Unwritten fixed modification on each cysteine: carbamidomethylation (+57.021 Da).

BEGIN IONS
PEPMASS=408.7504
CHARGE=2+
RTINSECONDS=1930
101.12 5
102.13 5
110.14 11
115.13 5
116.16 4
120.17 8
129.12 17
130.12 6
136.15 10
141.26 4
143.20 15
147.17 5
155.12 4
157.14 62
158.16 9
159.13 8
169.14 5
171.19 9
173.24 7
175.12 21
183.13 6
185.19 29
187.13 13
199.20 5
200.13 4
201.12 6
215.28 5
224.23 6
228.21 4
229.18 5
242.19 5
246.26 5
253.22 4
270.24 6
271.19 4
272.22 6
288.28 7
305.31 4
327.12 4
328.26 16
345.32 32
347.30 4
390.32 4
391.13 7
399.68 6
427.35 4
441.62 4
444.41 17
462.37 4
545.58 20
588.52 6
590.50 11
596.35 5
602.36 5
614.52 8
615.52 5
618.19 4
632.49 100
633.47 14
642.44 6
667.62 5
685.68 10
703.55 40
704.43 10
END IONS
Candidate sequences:
  LASTVGIR: 0.99
PTMs: none | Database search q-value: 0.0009 | Protein's organism: Deinococcus radiodurans | Order not fixed by the main ion series: none
Fragment matches: a2+ 157.14 | y1+ 175.12 | b2+ 185.19 | y2-H2O+ 270.24 | b3+ 272.22 | y2+ 288.28 | y3-NH3+ 328.26 | y3+ 345.32 | y4-NH3+ 427.35 | y4+ 444.41 | y5+ 545.58 | y6+ 632.49 | y6+ iso1 633.47 | b7+ 642.44 | y7+ 703.55 | y7+ iso1 704.43

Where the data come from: The proteins were cleaved with trypsin. Fragmentation type: HCD. MS2 resolution: low (0.5 m/z tolerance).